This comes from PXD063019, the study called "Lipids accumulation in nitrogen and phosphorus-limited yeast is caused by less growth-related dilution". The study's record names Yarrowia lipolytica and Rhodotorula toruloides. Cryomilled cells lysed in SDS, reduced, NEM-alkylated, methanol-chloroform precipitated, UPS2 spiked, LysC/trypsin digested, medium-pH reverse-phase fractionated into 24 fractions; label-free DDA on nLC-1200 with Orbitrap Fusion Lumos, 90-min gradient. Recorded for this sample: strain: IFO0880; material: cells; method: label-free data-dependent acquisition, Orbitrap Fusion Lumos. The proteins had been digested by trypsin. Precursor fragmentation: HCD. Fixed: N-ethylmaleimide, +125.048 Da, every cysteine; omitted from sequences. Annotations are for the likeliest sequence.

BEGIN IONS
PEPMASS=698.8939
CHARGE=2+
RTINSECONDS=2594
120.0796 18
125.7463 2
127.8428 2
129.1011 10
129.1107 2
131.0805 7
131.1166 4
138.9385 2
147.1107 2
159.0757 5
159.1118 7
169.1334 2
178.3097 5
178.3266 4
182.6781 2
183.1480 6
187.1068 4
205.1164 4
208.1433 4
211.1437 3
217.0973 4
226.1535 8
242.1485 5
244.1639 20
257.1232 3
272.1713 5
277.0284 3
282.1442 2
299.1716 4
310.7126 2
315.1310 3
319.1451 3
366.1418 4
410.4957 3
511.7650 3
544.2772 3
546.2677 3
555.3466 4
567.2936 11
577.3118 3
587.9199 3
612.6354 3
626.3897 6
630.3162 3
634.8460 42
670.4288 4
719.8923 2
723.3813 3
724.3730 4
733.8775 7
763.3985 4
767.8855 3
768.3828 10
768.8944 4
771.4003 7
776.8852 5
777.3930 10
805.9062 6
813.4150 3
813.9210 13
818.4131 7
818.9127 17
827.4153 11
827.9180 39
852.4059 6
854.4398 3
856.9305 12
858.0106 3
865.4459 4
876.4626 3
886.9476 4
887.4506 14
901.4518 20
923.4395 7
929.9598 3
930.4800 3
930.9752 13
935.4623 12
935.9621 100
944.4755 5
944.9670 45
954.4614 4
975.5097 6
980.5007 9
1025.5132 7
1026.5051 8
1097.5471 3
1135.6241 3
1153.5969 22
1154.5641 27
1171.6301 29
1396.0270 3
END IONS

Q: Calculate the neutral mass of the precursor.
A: Using (m/z − 1.00728) × 2, the mass is 1395.773 Da.

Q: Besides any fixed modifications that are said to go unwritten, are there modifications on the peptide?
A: No, none to report.

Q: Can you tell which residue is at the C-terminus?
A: Lysine [K].

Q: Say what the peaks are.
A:
147.1107 y1
244.1639 y2
555.3466 y5
626.3897 y6
975.5097 y9
1171.6301 y11
634.8460 y12++
226.1535 b2
771.4003 b7
577.3118 b11++
129.1011 y1-H2O
887.4506 y8-NH3
208.1433 b2-H2O
511.7650 b10-H2O++

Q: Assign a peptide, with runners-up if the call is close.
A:
1. KPPVAYDAPTLPK | near certain, 99%

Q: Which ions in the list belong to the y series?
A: y1, y2, y5, y6, y9, y11 and y12.

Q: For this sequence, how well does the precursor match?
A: The m/z calculates to 698.8954, so the error is -2.1 ppm.

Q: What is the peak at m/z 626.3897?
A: m/z 626.3897 is identified as y6, representing the last 6 residues (APTLPK), charge 1+.